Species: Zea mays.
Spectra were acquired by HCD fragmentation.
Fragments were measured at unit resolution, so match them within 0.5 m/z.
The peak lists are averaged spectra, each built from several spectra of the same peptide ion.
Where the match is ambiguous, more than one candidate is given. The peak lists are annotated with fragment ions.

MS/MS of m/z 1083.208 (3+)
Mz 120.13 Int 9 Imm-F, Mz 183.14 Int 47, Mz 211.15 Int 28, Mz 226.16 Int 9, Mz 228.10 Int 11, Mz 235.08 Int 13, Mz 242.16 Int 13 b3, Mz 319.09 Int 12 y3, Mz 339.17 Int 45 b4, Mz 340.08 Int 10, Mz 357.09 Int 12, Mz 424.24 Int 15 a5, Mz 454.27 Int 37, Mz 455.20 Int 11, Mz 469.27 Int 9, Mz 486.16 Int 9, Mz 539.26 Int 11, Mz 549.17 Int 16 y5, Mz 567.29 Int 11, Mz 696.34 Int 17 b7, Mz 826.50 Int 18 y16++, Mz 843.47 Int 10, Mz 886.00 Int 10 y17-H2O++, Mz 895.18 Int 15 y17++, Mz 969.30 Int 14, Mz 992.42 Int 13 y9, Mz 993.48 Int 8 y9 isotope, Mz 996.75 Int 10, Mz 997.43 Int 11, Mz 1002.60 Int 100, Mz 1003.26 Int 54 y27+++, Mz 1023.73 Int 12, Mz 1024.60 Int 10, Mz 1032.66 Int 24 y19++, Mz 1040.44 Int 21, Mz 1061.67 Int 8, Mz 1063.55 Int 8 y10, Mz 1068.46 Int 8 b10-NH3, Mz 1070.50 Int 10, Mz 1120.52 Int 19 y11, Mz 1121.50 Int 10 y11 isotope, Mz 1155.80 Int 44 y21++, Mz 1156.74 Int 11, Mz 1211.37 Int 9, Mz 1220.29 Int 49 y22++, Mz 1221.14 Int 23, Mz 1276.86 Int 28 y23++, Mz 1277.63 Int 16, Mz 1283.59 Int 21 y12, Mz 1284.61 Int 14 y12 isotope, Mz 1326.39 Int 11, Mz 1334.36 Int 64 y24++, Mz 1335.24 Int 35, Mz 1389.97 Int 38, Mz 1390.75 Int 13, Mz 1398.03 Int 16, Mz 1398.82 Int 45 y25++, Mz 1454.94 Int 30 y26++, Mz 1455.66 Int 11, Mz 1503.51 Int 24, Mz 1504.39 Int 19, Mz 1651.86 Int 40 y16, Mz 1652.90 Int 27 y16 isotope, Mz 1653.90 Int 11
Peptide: AGLPLQ[Deamidated]DLEFVQFHPTGIYGAGC[Carbamidomethyl]LITEGSR
Est. probability: 95%
Modifications: deamidation on Q6 and carbamidomethylation on C23
Bond coverage: 16 of 29
Order not shown by the fragments: A1-L3, F10-V11, Q12-F13, P15-I18, G22-I25, T26-E27, G28-R30